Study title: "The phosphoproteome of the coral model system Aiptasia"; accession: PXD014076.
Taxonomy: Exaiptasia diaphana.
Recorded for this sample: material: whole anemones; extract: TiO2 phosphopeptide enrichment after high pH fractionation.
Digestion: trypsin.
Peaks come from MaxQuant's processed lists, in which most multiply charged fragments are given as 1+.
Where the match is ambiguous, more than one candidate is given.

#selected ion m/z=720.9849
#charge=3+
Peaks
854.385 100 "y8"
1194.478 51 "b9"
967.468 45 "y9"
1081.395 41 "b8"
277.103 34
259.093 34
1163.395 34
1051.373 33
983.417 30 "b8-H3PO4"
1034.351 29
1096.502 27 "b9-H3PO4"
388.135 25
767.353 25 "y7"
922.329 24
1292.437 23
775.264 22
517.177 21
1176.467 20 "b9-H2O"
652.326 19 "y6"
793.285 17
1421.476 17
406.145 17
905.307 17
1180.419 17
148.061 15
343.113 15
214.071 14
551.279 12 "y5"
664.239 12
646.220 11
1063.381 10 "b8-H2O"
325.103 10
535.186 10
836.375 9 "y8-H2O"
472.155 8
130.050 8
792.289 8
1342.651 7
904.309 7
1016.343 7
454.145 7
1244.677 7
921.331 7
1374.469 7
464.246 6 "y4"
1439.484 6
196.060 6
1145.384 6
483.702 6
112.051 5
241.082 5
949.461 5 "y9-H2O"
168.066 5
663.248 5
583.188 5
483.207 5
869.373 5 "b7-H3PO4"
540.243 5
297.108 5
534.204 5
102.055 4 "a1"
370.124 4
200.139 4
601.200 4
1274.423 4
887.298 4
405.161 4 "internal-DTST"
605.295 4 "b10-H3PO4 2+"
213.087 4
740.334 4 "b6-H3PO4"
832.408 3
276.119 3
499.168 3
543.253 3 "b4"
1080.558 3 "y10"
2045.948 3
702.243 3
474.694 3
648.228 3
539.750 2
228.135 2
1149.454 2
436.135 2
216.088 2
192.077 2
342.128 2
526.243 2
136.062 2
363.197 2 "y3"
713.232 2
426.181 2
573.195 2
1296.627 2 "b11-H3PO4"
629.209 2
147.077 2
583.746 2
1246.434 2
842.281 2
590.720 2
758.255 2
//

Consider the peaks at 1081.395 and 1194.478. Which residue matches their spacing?
Gap 113.083: leucine or isoleucine (L/I), residue mass 113.084.

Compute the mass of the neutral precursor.
2159.933 Da = 3 × (m/z − 1.00728).

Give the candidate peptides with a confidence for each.
ERQES[Phospho]QENLLSDTSTTSR (99%)

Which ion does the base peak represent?
The peak at m/z 854.385 comes from y8, that is, the last 8 residues (SDTSTTSR), charge 1+.

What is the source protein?
LIM zinc-binding domain-containing protein (A0A913Y972), residues 674 to 691; the same sequence is also encoded elsewhere (other genes: 1).